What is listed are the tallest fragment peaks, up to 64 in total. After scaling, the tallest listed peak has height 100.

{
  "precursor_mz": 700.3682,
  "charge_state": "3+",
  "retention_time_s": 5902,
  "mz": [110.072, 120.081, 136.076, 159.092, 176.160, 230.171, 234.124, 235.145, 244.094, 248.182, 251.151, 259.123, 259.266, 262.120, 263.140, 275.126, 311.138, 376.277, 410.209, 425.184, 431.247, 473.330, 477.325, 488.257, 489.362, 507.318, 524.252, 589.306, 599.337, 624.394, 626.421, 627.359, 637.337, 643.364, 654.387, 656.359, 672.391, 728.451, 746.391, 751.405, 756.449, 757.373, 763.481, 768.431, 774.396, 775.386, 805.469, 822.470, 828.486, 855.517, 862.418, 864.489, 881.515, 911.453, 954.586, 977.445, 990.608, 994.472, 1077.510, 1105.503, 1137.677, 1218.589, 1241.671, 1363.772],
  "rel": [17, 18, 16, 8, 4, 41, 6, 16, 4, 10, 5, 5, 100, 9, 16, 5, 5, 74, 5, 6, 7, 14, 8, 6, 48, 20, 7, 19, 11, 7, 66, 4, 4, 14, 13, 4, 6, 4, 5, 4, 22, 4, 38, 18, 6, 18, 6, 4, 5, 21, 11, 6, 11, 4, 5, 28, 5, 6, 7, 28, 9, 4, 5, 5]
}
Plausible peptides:
- [+229.1629]-EETWSDQILNFMK[+229.1629] - 0.99
Calculated monoisotopic mass: 2098.0811 Da | Precursor error: +0.8 ppm | Bond coverage: 11 of 12 | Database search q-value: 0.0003 | Protein: FMN reductase (NADPH) (nfrA1, P39605) | Position in protein: 218-230 | Organism: Bacillus subtilis | Residues the ladder does not order: E1-E2
Marked peaks: 120.081 is immonium F | 159.092 is immonium W | 230.171 is whole tag | 376.277 is y1 | 488.257 is b2 | 507.318 is y2 | 589.306 is b3 | 654.387 is y3 | 751.405 is y4-NH3 | 757.373 is b4-H2O | 768.431 is y4 | 775.386 is b4 | 862.418 is b5 | 864.489 is y5-NH3 | 881.515 is y5 | 977.445 is b6 | 1077.510 is a7 | 1105.503 is b7 | 1218.589 is b8

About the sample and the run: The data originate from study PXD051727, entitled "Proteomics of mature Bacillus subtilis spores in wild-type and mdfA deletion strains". Sample source (organism): Bacillus subtilis PY79. Cleavage enzyme: trypsin. Acquisition instrument: Orbitrap Fusion.